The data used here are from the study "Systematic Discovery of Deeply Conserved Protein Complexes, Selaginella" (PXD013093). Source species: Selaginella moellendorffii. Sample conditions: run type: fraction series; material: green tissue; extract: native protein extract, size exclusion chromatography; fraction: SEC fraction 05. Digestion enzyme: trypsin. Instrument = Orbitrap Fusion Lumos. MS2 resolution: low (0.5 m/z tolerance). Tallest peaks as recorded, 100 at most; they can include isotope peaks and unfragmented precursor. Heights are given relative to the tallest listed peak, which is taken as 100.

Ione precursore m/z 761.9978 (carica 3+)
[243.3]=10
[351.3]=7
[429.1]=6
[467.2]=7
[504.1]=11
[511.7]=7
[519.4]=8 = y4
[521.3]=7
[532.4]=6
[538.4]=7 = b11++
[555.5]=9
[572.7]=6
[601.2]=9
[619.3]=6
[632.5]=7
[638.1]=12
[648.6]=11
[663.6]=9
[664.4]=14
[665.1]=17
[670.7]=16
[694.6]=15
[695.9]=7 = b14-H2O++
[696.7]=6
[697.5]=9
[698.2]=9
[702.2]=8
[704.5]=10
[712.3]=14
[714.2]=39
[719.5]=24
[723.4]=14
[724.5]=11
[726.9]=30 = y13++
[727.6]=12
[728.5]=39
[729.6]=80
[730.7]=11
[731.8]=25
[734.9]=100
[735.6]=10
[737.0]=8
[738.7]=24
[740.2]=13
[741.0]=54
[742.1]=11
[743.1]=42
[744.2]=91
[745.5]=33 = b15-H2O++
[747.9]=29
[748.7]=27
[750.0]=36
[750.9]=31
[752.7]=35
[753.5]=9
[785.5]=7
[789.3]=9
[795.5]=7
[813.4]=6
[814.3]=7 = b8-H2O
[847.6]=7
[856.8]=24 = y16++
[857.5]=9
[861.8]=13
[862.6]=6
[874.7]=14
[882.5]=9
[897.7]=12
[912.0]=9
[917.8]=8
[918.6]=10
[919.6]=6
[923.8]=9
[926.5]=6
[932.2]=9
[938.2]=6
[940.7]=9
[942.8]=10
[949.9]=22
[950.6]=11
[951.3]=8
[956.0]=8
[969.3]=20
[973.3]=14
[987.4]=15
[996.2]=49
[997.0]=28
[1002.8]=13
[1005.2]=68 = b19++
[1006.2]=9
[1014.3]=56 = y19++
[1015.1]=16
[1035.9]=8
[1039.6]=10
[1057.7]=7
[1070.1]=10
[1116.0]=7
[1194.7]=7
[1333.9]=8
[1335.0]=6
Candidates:
1. EKEGESGDATAM(ox)EGVEEKDEK | 90%
PTMs: oxidation on M12; Calculated mass: 2282.9696 Da; Precursor error: +0.8 ppm; Explained intensity: 14%; Cleavages seen: 6 of 20; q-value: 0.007; Measured neutral mass: 2282.972 Da